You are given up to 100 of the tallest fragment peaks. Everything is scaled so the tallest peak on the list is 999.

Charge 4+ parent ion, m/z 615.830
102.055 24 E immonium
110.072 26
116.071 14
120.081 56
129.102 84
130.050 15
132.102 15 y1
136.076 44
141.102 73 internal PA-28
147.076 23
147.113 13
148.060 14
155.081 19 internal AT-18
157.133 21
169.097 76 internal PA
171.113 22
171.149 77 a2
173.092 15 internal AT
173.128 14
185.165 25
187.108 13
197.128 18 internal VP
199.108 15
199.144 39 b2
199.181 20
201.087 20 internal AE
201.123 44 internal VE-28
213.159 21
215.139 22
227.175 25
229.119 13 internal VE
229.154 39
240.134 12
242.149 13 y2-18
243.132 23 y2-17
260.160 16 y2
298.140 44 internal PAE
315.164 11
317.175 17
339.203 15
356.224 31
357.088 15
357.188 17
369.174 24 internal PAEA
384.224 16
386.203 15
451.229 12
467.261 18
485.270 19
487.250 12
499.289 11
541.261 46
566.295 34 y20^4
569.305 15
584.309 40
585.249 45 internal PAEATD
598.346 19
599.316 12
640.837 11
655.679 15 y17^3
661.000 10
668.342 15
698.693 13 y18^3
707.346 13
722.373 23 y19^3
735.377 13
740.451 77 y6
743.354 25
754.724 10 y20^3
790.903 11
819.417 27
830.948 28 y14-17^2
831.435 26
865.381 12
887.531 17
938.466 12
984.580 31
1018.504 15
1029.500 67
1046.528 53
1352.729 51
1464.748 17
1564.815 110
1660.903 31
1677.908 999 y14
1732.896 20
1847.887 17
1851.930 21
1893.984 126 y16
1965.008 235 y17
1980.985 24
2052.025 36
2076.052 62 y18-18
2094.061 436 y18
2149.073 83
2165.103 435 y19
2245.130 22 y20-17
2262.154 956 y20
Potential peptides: {"VVPAEATDPVEQRAQEAPRRQL": 0.99}
Intensity explained: 71%
Bond coverage: 9 of 21
Species: Mus musculus

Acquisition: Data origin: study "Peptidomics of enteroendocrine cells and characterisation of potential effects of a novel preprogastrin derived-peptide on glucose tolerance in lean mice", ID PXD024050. Sample organism: Mus musculus. Digestion enzyme: none used. The instrument in this experiment was Q Exactive.